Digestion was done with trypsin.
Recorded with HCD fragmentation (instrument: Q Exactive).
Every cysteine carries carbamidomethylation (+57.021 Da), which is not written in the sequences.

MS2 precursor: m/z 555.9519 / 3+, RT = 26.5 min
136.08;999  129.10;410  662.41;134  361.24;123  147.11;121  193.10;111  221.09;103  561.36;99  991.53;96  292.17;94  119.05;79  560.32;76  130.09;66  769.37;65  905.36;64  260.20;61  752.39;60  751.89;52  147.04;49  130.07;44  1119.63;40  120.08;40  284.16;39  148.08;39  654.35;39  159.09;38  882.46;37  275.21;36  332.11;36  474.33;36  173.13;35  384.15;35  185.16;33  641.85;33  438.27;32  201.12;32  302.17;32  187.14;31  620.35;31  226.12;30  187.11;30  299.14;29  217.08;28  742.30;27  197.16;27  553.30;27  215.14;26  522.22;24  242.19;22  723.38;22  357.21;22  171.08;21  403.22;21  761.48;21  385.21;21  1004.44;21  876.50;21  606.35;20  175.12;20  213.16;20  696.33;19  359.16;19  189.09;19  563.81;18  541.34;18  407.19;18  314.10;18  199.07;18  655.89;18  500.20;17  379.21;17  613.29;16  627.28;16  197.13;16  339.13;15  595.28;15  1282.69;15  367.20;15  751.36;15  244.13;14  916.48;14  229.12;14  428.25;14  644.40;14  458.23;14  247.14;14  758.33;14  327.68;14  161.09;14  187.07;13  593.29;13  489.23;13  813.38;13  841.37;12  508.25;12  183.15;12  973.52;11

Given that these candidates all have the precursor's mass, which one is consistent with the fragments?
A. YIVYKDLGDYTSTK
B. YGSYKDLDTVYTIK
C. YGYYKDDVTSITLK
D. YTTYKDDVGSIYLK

Selected: C, YGYYKDDVTSITLK. Matched b and y ions stand at 2 for A, 6 for B, 19 for C and 3 for D.

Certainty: 0.99
Annotation: y1 +K = 147.11, y2 +L = 260.20, y3 +T = 361.24, y4 +I = 474.33, y5 +S = 561.36, y6 +T = 662.41, y7 +V = 761.48, y8 +D = 876.50, y9 +D = 991.53, y10 +K = 1119.63, y10 2+ = 560.32, y11 +Y = 1282.69, y11 2+ = 641.85, y12 2+ +Y = 723.38, y13 2+ +G = 751.89, b2 +YG = 221.09, b3 +Y = 384.15, b7 = 905.36, b8 +V = 1004.44, y1-H2O = 129.10, y1-NH3 = 130.09, y2-H2O = 242.19, y6-H2O = 644.40, y9-H2O = 973.52, b13-H2O 2+ = 751.36, a2 = 193.10, int(TS-CO) = 161.09, int(TS-H2O) = 171.08, int(VT-CO) = 173.13, int(IT-CO) = 187.14, int(TS) = 189.09, int(IT-H2O) = 197.13, int(VT) = 201.12, int(IT) = 215.14, int(KD) = 244.13, int(TSI-H2O) = 284.16, int(YK) = 292.17, int(TSI) = 302.17, int(KDD) = 359.16, int(TSIT) = 403.22, int(YKD) = 407.19, int(KDDV) = 458.23, int(YKDD) = 522.22, imm(Y) = 136.08, y13 2+ isotope = 752.39
Probable co-eluting peptide: RDYEESWTSEFGR/3 at m/z 554.58, with y1 = 175.12, y3 = 379.21, y4 = 508.25, y5 = 595.28, y6 = 696.33